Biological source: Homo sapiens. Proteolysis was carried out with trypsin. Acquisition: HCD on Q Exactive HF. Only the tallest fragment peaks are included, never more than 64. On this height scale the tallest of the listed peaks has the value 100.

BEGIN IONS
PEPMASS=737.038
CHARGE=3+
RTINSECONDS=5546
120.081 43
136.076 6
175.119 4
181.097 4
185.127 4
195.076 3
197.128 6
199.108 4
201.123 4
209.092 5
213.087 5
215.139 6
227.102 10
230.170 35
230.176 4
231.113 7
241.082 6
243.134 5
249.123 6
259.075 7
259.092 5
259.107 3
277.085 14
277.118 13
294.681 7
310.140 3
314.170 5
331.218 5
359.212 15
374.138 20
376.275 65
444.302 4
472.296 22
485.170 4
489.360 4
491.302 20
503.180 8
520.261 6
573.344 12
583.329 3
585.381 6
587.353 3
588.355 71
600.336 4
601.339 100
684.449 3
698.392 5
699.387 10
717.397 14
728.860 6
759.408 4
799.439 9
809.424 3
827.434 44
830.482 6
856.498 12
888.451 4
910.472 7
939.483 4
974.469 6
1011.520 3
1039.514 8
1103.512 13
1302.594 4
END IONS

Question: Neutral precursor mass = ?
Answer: 2208.092 Da, obtained as 3 × (m/z − 1.00728).

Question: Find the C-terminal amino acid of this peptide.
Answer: Residue: lysine (K).

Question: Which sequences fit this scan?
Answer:
* (tmt)-ELEPEM(ox)EFEIEPDK(tmt) - confident, 99%

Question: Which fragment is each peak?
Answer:
ion	m/z
F immonium	120.081
internal-EP-CO	199.108
internal-EP-H2O	209.092
internal-PD	213.087
internal-LE-CO	215.139
internal-EP	227.102
whole tag	230.170
internal-LE	243.134
internal-EF-CO	249.123
internal-EM(ox)-H2O	259.075
internal-EF-H2O	259.107
internal-EM(ox)	277.085
internal-EF	277.118
y3²⁺	294.681
a1	331.218
b1	359.212
internal-PEM(ox)	374.138
y1	376.275
a2	444.302
b2	472.296
y2	491.302
internal-EPEM(ox)	503.180
a3	573.344
b3-H2O	583.329
y3	588.355
b3	601.339
b4	698.392
y4-H2O	699.387
y4	717.397
a5	799.439
b5-H2O	809.424
b5	827.434
y5	830.482
b6-CH4SO	910.472
b6	974.469
b7-CH4SO	1039.514
b7	1103.512

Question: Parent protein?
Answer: Pinin (PNN, Q9H307), residues 424 to 437.